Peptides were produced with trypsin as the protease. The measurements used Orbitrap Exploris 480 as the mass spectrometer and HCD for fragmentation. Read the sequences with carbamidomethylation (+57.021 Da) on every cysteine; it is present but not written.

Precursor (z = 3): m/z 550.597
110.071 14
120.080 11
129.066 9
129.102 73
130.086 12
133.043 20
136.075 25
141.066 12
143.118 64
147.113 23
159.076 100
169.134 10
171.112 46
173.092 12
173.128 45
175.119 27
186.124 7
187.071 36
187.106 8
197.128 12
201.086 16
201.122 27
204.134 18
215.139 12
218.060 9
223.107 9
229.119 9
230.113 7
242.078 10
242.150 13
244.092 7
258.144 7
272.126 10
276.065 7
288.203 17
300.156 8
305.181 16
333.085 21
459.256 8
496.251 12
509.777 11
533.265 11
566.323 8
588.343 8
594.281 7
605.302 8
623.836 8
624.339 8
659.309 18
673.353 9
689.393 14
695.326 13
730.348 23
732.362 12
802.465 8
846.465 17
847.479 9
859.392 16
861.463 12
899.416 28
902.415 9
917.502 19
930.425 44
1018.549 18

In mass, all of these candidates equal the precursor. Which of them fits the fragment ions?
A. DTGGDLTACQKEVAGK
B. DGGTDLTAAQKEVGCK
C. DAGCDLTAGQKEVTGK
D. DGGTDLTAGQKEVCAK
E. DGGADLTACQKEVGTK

Option C. Totals of matched b and y ions: 2 for A, 3 for B, 13 for C, 1 for D and 2 for E.

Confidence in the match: 0.99
Ions assigned:
a2	159.076
y1-H2O	129.102
b2	187.071
y1	147.113
int. GCD	333.085
imm. C(cam)	133.043
y9	917.502
y10	1018.549
y2	204.134
y8	846.465
y3	305.181
y14++	732.362
y1-NH3	130.086
y10++	509.777
y2-NH3	187.106
y12++ isotope	624.339
y9++	459.256
y12++	623.836
y11++	566.323
b3	244.092
y5-H2O++	258.144
y2-H2O	186.124
int. TAG	230.113